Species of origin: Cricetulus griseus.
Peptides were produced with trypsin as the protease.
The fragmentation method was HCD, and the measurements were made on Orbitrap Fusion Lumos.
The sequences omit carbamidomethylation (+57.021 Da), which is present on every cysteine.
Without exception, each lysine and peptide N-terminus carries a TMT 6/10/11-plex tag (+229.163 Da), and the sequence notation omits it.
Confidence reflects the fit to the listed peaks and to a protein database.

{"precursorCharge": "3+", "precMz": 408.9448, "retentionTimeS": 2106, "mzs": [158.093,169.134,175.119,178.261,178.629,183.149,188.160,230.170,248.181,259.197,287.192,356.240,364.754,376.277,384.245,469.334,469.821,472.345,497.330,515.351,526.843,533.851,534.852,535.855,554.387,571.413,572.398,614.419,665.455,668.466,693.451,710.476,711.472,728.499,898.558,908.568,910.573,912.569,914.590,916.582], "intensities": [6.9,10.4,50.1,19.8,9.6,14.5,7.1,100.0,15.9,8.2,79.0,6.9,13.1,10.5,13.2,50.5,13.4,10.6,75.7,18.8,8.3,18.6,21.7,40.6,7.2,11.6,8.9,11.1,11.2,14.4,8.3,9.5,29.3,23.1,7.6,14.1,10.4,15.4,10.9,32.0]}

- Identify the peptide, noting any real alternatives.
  {"GPLPVKR": 0.99}

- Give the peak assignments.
  230.170 = intact tag, 287.192 = b(1), 497.330 = b(3), 469.334 = a(3), 175.119 = y(1), 711.472 = y(4)-NH3, 728.499 = y(4), 515.351 = y(2)-NH3, 469.821 = y(6)++, 384.245 = b(2), 364.754 = y(4)++, 665.455 = a(5), 614.419 = y(3)-NH3, 693.451 = b(5), 259.197 = a(1), 554.387 = int PVK, 356.240 = y(4)-NH3++, 158.093 = y(1)-NH3